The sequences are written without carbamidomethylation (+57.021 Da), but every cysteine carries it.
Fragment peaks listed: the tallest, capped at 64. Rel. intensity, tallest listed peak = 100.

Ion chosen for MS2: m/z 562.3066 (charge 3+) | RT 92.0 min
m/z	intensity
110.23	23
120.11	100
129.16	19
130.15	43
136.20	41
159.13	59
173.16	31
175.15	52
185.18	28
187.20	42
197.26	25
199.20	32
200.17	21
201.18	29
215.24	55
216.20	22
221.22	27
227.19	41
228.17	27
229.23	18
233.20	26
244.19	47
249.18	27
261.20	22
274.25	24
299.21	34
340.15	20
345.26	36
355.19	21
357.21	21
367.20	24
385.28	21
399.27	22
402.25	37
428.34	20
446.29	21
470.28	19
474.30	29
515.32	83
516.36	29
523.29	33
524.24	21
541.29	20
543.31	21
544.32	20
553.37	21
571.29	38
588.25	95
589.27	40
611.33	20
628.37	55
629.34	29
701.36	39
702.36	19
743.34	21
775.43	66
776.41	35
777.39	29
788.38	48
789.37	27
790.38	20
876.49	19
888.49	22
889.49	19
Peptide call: ELLNALGWSINEAVR (very strong, 99%)
PTMs: none | Chemical formula: C75H121N21O23 | Explained intensity: 27% | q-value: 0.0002 | Stretches of unproven order: E1-N4, L6-W8
Peak identities:
Imm-W	159.13
y3++	173.16
y1	175.15
y2	274.25
y3	345.26
b4	470.28
y4	474.30
b5-H2O	523.29
b5	541.29
y5	588.25
y5 13C	589.27
y6	701.36
y6 13C	702.36
y7	788.38
y7 13C	789.37

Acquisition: The sample was sourced from Salmonella phage SPN3US. Experimental condition: material: cells; medium: M9CA medium with glucose. Proteins were cut into peptides with trypsin. Spectra from Orbitrap Fusion Lumos. Fragment masses are of low resolution, good to about 0.5 m/z.